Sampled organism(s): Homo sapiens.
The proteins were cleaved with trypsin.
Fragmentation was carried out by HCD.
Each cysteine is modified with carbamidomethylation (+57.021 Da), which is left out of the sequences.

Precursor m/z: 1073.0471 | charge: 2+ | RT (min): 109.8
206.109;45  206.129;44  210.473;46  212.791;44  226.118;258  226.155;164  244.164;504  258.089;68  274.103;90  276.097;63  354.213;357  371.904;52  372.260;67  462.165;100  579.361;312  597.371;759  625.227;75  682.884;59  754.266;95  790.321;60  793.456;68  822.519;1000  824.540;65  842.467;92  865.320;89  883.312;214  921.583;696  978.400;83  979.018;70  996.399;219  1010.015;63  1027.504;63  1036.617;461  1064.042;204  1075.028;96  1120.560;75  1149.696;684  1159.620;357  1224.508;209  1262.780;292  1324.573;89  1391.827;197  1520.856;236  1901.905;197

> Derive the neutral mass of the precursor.
The value is 2144.080 Da, the product of (m/z − 1.00728) and 2.

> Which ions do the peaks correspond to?
y7 822.519 | y5 597.371 | y8 921.583 | y10 1149.696 | y2 244.164 | y9 1036.617 | internal KPQ 354.213 | internal PKPQK 579.361 | y11 1262.780 | internal PQ 226.118 | y13 1520.856 | b9 996.399 | b8 883.312 | b11 1224.508 | prec-H2O²⁺ 1064.042 | y12 1391.827 | b17 1901.905 | y2-H2O 226.155 | b5 462.165 | b7 754.266 | y14²⁺ 842.467 | internal SAD 274.103 | b6 625.227 | y17²⁺ 979.018 | b3-H2O 258.089 | y3 372.260 | b3 276.097

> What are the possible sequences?
GMSADYEEILDVPKPQKPK (0.99)